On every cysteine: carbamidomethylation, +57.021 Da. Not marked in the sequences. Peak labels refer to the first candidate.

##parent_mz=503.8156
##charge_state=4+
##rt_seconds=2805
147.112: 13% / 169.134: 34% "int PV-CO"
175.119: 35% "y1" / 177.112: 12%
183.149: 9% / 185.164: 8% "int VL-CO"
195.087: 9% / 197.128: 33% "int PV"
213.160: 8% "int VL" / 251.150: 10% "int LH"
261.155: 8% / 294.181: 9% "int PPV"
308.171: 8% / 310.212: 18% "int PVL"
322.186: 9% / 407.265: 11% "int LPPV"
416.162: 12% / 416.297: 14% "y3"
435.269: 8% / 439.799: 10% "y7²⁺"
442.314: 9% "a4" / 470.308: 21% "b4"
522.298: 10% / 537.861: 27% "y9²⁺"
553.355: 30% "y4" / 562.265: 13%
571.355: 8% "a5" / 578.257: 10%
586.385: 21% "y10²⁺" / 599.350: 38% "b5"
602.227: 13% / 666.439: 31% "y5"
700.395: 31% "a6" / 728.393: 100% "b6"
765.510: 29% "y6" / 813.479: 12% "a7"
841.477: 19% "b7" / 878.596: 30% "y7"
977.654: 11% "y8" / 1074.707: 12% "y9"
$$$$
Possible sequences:
- RVTLEELPPVLVLHLKR (secure, 99%)
Modified residues: none
Calculated mass: 2011.2306 Da
Precursor error: +1.3 ppm
Intensity explained: 82%
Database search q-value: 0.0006
Precursor neutral mass: 2011.233 Da
Residues whose order the peaks leave open: R1-L4, L15-K16

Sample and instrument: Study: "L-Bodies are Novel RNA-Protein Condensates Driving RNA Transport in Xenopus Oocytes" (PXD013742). Organism: Xenopus laevis. Formaldehyde cross-linked oocyte lysate, Sephacryl S400 size-exclusion, immunoprecipitation of void fractions, tryptic digestion, C18 Sep-Pak desalting; 90 min reversed-phase C18 gradient on Agilent 1200 HPLC with Q Exactive Plus. Sample conditions: material: oocyte lysate, cross-linked, size-exclusion void-volume fractions; time: stage II oocyte. Digestion: trypsin.